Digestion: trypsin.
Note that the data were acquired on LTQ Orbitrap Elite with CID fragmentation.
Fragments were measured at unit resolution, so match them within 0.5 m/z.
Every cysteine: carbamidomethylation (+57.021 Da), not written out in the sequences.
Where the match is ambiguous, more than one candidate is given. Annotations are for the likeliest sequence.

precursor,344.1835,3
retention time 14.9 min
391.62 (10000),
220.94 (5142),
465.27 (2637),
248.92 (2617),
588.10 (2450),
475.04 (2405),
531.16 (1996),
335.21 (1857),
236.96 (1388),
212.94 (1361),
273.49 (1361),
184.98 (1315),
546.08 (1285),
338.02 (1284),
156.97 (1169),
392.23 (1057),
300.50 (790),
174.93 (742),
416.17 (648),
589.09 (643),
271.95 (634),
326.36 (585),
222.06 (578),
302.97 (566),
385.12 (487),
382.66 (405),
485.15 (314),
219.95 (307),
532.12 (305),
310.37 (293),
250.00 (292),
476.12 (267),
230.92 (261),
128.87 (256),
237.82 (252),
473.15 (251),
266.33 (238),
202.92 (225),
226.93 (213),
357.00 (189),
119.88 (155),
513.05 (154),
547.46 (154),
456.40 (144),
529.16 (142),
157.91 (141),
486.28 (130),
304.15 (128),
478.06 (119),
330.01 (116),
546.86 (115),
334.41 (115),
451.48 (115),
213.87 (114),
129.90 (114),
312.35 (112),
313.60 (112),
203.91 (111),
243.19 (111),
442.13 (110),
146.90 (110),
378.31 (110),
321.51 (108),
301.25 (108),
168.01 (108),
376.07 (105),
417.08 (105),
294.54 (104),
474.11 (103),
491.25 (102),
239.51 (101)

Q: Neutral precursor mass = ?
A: With 1.00728 as the proton mass, (m/z − 1.00728) × 3 = 1029.529 Da.

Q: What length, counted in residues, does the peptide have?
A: 9 residues.

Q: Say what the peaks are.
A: 546.08 is y5, 273.49 is y5 2+, 391.62 is y7 2+, 465.27 is y8 2+, 248.92 is b2, 485.15 is b4, 220.94 is a2, 486.28 is b4 isotope

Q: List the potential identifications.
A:
#1 TFVHPTSNK | 0.95

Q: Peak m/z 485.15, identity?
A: The m/z 485.15 peak is b4, meaning the first 4 residues (TFVH), charge 1+.

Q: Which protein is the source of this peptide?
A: Type I restriction enzyme EcoKI methylase subunit (hsdM, P08957), residues 280 to 288.